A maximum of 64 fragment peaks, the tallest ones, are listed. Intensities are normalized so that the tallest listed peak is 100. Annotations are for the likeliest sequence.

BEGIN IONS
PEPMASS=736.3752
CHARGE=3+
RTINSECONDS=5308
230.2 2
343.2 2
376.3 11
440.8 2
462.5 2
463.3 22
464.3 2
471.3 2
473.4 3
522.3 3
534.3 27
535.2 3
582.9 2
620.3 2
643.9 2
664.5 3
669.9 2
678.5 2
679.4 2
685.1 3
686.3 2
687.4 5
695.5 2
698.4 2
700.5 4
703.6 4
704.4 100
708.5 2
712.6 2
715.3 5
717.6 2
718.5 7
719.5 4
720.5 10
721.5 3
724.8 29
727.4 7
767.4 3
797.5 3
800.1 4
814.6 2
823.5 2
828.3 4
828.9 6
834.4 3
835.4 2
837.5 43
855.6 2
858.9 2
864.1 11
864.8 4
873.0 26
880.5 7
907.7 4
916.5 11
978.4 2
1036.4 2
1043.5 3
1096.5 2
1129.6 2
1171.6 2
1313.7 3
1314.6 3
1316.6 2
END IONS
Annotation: 376.3 is y1 +K[+229.1629], 463.3 is y2 +S, 534.3 is y3 +A, 720.5 is y4 +W, 834.4 is y5 +N, 582.9 is y8^2 +QDS, 664.5 is y9^2 +Y, 620.3 is b6, 767.4 is b7 +F, 880.5 is b8 +L, 1043.5 is b9 +Y, 522.3 is b9^2, 1171.6 is b10 +Q, 687.4 is b12^2 +DS, 837.5 is b14^2 +NW, 873.0 is b15^2 +A, 916.5 is b16^2 +S, 864.1 is b15-18^2, 535.2 is y3+i, 721.5 is y4+i, 835.4 is y5+i
Matches: {"HPVTGQFLYQDSNWASK[+229.1629]": "99%"}
PTMs: a TMT 6/10/11-plex tag on K17; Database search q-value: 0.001; Protein: Transferrin receptor protein 1 (TFRC, P02786); Taxon: Homo sapiens; Measured neutral mass: 2206.104 Da; Order not fixed by the main ion series: H1-Q6, D11-S12

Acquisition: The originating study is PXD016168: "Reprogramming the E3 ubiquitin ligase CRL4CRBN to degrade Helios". Organism: Homo sapiens. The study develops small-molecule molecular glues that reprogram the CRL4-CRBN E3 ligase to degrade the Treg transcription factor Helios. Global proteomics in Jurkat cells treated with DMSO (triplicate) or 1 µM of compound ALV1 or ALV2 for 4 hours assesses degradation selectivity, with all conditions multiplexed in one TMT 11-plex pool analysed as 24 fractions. Conditions of this sample: run type: fraction series; strain: Jurkat; material: cells; health: T-cell acute lymphoblastic leukemia cell line; time: 4 hours; tmt channels: vehicle (DMSO) x3, ALV1 1 µM, ALV2 1 µM; fraction: 5. Protein cleavage by trypsin. The fragmentation method was CID, and the measurements were made on Orbitrap Fusion Lumos. Expect fragment mass errors of up to 0.5 m/z.